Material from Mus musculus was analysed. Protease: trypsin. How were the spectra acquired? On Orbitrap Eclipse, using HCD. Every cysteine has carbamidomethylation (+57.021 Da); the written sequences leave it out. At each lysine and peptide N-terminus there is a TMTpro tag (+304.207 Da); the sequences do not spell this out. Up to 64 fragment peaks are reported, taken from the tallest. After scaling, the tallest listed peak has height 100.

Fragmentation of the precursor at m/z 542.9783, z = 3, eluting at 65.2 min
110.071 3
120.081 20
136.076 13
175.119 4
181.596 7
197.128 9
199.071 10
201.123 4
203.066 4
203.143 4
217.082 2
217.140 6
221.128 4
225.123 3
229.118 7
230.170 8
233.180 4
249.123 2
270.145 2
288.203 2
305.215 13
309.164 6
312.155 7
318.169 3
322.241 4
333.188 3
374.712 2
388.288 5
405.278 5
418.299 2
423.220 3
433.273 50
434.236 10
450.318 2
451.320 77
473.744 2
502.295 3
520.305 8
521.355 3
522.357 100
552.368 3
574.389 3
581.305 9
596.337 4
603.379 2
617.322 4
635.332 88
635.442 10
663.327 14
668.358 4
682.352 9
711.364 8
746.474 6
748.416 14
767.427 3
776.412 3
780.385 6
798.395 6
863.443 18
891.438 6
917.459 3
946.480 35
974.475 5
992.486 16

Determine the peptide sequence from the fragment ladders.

Taking the precursor at m/z 542.9783 with its charge of 3+, we get a neutral mass of 1625.913 Da.

y series (read from the C-terminus; start 19.018, water plus a proton):
y1 451.320: +432.302 = K(+304.21)
y2 522.357: +71.037 = A
y3 635.442: +113.085 = L/I
From the last y ion up to MH+: 991.48 = an open gap

Beginning at a proton (1.007), read the b ions from the N-terminus:
b1 433.273: +432.266 = Q with the terminal +304.21
b ion 748.416: +315.143 = an open gap
b ion 863.443: +115.027 = D
b ion 992.486: +129.043 = E
Taking water and the last b ion from MH+ leaves 616.42 = an open gap

Putting the steps together: Q[315.143 Da]DELAK. This is not a full sequence. Mass does not tell L from I, so L stands for either.

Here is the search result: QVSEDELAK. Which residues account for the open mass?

315.143 Da is VSE, whose residues add up to 315.143.
The peptide's calculated mass is 1625.912 Da.

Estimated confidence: very likely
What each peak is: internal-SE-H2O at 199.071; internal-SE at 217.082; intact tag at 305.215; a1+ at 405.278; b1+ at 433.273; y1+ at 451.320; y2+ at 522.357; y3+ at 635.442; y4-H2O+ at 746.474; b4+ at 748.416; b5+ at 863.443; b6-H2O+ at 974.475; b6+ at 992.486